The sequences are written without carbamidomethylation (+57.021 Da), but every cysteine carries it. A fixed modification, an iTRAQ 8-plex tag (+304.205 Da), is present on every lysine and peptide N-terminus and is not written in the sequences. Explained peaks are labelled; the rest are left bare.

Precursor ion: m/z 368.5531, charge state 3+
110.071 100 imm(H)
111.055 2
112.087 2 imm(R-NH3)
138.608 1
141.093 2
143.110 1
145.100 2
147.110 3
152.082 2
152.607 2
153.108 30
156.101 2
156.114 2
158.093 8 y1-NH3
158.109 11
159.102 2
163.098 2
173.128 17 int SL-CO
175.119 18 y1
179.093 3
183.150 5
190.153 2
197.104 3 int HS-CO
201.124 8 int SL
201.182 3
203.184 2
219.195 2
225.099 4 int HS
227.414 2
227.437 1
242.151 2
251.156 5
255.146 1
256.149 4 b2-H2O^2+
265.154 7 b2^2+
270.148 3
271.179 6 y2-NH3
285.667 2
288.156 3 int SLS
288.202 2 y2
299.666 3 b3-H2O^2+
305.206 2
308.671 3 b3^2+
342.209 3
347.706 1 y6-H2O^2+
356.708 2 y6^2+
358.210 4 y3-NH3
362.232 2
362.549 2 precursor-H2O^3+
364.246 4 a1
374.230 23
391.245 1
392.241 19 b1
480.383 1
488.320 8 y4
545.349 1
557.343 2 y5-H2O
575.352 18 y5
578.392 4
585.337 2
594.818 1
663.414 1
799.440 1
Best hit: SHSLSIR (fairly high)
Mods: only the fixed ones
Error: -2.4 ppm
Explained intensity: 64%
Backbone bonds with an ion: 5 of 6
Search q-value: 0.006

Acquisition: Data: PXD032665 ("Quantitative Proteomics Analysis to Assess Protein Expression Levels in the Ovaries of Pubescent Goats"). Species: Capra hircus. The sample: strain: Anhui white goat; material: ovary; itraq mix: prepubertal and pubertal ovaries. Peptides were produced with trypsin as the protease. MS/MS acquired on Q Exactive HF.